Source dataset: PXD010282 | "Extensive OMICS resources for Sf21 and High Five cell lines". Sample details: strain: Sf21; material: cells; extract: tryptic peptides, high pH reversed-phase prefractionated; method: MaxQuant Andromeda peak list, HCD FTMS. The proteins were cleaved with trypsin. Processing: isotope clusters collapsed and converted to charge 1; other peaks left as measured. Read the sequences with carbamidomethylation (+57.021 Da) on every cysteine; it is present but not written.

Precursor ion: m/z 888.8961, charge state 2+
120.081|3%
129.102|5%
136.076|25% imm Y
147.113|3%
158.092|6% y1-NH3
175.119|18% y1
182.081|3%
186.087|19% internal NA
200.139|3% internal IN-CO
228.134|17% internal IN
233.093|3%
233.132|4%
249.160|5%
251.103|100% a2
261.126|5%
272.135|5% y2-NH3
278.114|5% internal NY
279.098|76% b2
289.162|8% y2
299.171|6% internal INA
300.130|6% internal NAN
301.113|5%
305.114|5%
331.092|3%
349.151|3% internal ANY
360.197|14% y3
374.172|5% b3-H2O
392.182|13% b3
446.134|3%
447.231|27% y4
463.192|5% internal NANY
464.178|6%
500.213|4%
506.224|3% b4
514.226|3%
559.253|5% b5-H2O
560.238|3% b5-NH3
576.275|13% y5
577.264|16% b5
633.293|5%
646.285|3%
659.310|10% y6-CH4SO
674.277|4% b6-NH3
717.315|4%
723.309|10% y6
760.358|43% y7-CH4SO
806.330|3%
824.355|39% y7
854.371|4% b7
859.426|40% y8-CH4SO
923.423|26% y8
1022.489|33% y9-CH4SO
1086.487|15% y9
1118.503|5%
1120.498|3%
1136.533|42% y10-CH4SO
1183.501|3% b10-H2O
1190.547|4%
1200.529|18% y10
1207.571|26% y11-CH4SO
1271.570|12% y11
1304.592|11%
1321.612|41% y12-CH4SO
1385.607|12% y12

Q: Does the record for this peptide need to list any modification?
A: Yes, it has oxidation on M10.

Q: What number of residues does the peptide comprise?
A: Residues: 15.

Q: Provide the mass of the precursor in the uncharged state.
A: With 1.00728 as the proton mass, (m/z − 1.00728) × 2 = 1775.778 Da.

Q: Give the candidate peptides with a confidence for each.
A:
1. DYINANYVTM(ox)ESANR: 0.99

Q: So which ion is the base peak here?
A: m/z 251.103 represents a2, namely the first 2 residues (DY), charge 1+, minus CO.

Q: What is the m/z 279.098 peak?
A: m/z 279.098 is labelled b2, which refers to the first 2 residues (DY), charge 1+.

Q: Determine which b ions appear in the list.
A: b2, b3, b4, b5 and b7.